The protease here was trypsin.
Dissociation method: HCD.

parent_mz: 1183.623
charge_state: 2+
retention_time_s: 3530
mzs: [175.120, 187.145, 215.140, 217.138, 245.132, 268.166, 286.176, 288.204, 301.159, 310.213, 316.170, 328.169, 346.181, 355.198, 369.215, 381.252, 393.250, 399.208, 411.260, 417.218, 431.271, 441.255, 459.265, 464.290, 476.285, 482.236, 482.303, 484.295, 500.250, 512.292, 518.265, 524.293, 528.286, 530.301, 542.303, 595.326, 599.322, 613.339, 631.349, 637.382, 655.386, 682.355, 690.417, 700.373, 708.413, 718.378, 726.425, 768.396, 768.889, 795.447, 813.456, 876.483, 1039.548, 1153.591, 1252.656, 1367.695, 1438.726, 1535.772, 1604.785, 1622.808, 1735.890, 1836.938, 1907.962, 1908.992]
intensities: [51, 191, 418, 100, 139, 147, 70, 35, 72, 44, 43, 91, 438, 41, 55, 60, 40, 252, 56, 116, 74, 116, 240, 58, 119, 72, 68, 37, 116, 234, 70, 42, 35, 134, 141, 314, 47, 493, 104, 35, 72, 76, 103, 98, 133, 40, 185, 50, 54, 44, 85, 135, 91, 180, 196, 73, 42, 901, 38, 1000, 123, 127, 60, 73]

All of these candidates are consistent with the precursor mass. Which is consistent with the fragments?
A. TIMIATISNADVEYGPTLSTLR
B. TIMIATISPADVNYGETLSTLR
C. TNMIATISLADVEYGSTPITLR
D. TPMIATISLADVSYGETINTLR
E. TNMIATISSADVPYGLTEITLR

The answer is B. The matched b and y ions number 15 for A, 21 for B, 2 for C, 6 for D and 4 for E.

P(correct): 99%
Fragment assignments: 175.12 = y1, 288.20 = y2, 476.29 = y4, 690.42 = y6, 876.48 = y8, 1039.55 = y9, 1153.59 = y10, 1252.66 = y11, 1367.70 = y12, 1438.73 = y13, 1535.77 = y14, 768.40 = y14²⁺, 1622.81 = y15, 1735.89 = y16, 1836.94 = y17, 1907.96 = y18, 215.14 = b2, 346.18 = b3, 459.27 = b4, 530.30 = b5, 631.35 = b6, 1604.79 = y15-H2O, 328.17 = b3-H2O, 441.26 = b4-H2O, 512.29 = b5-H2O, 613.34 = b6-H2O, 726.43 = b7-H2O, 813.46 = b8-H2O, 187.15 = a2, 431.27 = a4, 217.14 = internal IM-CO, 245.13 = internal IM, 268.17 = internal IAT-H2O, 286.18 = internal IAT, 316.17 = internal MIA, 369.22 = internal ISPA, 417.22 = internal MIAT